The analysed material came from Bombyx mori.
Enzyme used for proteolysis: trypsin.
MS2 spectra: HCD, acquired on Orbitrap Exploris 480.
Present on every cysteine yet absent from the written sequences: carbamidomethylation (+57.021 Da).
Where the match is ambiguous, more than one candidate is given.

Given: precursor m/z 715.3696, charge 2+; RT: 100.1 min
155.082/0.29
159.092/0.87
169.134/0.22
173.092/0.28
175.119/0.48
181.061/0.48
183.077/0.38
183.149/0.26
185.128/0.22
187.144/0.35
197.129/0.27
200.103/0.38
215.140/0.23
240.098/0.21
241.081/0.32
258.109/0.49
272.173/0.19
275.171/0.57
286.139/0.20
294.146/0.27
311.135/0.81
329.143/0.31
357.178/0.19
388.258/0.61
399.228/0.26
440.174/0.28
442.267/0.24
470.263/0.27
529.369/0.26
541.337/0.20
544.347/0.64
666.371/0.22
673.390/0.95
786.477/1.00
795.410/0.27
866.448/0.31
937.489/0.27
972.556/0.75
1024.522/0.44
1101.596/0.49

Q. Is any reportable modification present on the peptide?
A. No, none.

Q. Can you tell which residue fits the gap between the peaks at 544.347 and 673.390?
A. Peak-to-peak difference 129.043; matches glutamate (E), residue mass 129.043.

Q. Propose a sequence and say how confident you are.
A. EAQEWIEGVLGAK
Reliability: very strong

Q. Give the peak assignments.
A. 159.09 W immonium; 173.09 a2; 183.08 b2-H2O; 200.10 int. AQ; 240.10 int. QE-H2O; 258.11 int. QE; 275.17 y3; 286.14 int. EGV; 311.14 b3-H2O; 329.14 b3; 388.26 y4; 399.23 int. IEGV; 440.17 b4-H2O; 544.35 y6; 673.39 y7; 786.48 y8; 972.56 y9; 1101.60 y10

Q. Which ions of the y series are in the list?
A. y3, y4, y6, y7, y8, y9 and y10.

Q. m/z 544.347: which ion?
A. What appears at m/z 544.347 is y6, namely the last 6 residues (GVLGAK), charge 1+.

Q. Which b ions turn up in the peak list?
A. b3.

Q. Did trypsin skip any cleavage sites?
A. Zero missed sites.